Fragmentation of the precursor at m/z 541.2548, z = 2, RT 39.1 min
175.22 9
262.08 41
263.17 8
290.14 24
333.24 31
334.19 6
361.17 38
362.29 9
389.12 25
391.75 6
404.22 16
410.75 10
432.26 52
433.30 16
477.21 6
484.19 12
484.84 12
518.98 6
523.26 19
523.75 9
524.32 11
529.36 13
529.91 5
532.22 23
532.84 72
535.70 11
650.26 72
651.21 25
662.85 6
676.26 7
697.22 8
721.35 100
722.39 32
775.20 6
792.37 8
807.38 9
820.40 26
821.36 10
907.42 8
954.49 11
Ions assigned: y(1) (175.22), y(2) (290.14), y(3) (389.12), y(5) (650.26), y(6) (721.35), y(7) (820.40), y(7)++ (410.75), y(8)++ (484.19), b(3) (262.08), b(4) (361.17), b(5) (432.26), b(8) (792.37), b(9) (907.42), b(7)-NH3 (676.26), b(8)-NH3 (775.20), a(4) (333.24), a(5) (404.22), parent-H2O++ (532.22), b(4) isotope (362.29), b(5) isotope (433.30), y(5) isotope (651.21), y(6) isotope (722.39), y(7) isotope (821.36)
First choice: GGFVANM(+15.99)VDR
Conf.: 0.99
PTMs: oxidation on M7
Chemical formula: C45H72N14O15S
Share of listed intensity explained: 73%
Cleavages seen: 7 of 9
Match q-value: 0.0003
Protein match: Uncharacterized protein (AB1Y20_015497, A0AB34JXC7)
Protein positions: 151-160
Organism: Prymnesium parvum

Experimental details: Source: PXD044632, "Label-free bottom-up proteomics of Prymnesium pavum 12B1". The sample was obtained from Prymnesium parvum. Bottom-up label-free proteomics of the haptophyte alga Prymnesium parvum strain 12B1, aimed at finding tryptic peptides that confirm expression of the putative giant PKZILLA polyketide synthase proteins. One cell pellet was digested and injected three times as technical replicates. Recorded for this sample: strain: 12B1; material: lyophilized cell pellet; extract: tryptic peptides (urea/SDS lysate). Proteins were digested with trypsin. The spectra come from Orbitrap Fusion, and fragmentation was by CID. Fragment masses are of low resolution, good to about 0.5 m/z.